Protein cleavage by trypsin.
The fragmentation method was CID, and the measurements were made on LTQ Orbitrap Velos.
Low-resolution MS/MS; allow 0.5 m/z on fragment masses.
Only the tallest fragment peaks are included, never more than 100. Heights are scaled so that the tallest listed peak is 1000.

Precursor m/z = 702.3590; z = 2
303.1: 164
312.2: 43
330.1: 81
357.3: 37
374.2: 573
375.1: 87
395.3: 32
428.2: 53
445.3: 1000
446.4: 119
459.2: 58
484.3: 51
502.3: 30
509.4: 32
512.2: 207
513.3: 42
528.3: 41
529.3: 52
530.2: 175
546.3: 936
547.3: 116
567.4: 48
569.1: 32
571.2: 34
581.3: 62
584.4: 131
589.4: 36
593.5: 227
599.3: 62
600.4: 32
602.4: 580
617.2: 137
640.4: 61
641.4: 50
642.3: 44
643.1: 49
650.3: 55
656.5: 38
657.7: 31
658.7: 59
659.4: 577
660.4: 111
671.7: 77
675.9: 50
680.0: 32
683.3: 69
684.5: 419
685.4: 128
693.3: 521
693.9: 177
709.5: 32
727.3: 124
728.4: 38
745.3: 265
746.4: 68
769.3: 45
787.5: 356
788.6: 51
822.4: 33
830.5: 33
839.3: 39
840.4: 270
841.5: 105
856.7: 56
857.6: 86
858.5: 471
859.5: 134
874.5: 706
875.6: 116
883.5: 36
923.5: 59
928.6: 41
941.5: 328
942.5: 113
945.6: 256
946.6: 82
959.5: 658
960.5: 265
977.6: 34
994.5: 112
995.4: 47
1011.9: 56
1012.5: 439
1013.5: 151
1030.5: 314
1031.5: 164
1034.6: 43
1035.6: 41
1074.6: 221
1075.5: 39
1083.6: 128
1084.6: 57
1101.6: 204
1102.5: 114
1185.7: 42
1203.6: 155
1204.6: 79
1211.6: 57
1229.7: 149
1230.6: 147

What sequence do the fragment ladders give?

Precursor at m/z 702.3590 and 2+, hence neutral mass 1402.703 Da.

y-ion ladder, read starting at the C-terminus, from H2O plus a proton (19.018):
y2 303.1: +284.1 = tentatively F + H, or H + M(+15.99), or K/Q + R, order unknown
y3 374.2: +71.1 = A
y4 445.3: +71.1 = A
y5 546.3: +101.0 = T
y6 659.4: +113.1 = L/I
y7 787.5: +128.1 = K/Q
y8 874.5: +87.0 = S
y9 945.6: +71.1 = A
y10 1074.6: +129.0 = E
y11 1203.6: +129.0 = E
Subtract the last y ion from the whole peptide (MH+): 200.1 = tentatively A + E, or C + P, or L/I + S, or T + V, order unknown

b series (read from the N-terminus; start 1.007, a proton):
b? 330.1: +329.1 = an unresolved gap
b? 459.2: +129.1 = E
b? 530.2: +71.0 = A
b? 617.2: +87.0 = S
b? 745.3: +128.1 = K/Q
b? 858.5: +113.2 = L/I
b? 959.5: +101.0 = T
b? 1030.5: +71.0 = A
b? 1101.6: +71.1 = A
b? 1229.7: +128.1 = K/Q
From the last b ion to the whole peptide (MH+ - H2O): 156.0 = R

These steps get as far as [gap 200.1]EEAS(K/Q)LTAA(K/Q)R, leaving the gaps open. Each L may be isoleucine.

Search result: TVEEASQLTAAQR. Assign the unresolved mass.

The gap of 200.1 is TV, calculated 200.116.
The whole peptide comes to 1402.705 Da, against 1402.703 measured.

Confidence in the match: firm
Labelled peaks: 303.1 -> y_2; 374.2 -> y_3; 445.3 -> y_4; 546.3 -> y_5; 659.4 -> y_6; 787.5 -> y_7; 874.5 -> y_8; 945.6 -> y_9; 1074.6 -> y_10; 1203.6 -> y_11; 602.4 -> y_11 2+; 330.1 -> b_3; 459.2 -> b_4; 530.2 -> b_5; 617.2 -> b_6; 745.3 -> b_7; 858.5 -> b_8; 959.5 -> b_9; 1030.5 -> b_10; 1101.6 -> b_11; 1229.7 -> b_12; 357.3 -> y_3-NH3; 528.3 -> y_5-H2O; 928.6 -> y_9-NH3; 312.2 -> b_3-H2O; 512.2 -> b_5-H2O; 599.3 -> b_6-H2O; 727.3 -> b_7-H2O; 840.4 -> b_8-H2O; 941.5 -> b_9-H2O; 1012.5 -> b_10-H2O; 1083.6 -> b_11-H2O; 1211.6 -> b_12-H2O; 502.3 -> a_5; 693.3 -> parent-H2O 2+; 375.1 -> y_3 isotope; 446.4 -> y_4 isotope; 547.3 -> y_5 isotope; 600.4 -> b_6-H2O isotope; 660.4 -> y_6 isotope; 746.4 -> b_7 isotope; 788.6 -> y_7 isotope; 859.5 -> b_8 isotope; 875.6 -> y_8 isotope; 942.5 -> b_9-H2O isotope; 946.6 -> y_9 isotope; 960.5 -> b_9 isotope; 1031.5 -> b_10 isotope; 1075.5 -> y_10 isotope; 1102.5 -> b_11 isotope; 1204.6 -> y_11 isotope